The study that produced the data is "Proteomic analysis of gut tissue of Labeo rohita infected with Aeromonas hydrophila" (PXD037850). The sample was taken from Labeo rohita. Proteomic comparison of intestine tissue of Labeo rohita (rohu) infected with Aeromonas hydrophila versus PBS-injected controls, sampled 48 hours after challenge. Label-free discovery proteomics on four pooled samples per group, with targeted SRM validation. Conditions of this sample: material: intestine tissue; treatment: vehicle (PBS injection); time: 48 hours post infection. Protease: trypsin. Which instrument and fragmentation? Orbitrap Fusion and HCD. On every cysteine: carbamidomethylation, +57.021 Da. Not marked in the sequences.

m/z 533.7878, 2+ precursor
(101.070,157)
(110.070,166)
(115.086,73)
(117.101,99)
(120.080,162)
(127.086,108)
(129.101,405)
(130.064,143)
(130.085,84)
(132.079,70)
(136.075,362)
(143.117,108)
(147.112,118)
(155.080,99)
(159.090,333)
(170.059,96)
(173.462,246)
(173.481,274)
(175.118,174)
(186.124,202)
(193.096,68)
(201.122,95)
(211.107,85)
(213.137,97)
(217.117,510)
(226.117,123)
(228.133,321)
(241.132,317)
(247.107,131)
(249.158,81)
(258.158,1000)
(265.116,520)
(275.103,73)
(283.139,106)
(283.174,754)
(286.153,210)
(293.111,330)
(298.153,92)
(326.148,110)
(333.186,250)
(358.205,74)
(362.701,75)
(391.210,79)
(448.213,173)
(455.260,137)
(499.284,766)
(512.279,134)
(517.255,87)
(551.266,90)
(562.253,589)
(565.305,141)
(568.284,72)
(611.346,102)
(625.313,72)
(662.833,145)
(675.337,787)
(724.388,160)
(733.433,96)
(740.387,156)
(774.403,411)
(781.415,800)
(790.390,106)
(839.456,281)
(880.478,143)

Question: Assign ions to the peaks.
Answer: 101.070 immonium Q, 159.090 immonium W, 217.117 y2+, 258.158 a2+, 283.139 int GPQ, 283.174 int PGK, 286.153 b2+, 362.701 y7++, 391.210 y8++, 499.284 y5+, 568.284 b5+, 724.388 y7+, 781.415 y8+, 880.478 y9+

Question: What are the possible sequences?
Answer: WVGPQPGKPT
Probability correct: 0.99

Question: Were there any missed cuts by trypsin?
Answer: No site was missed.

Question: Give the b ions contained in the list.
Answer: b2 and b5.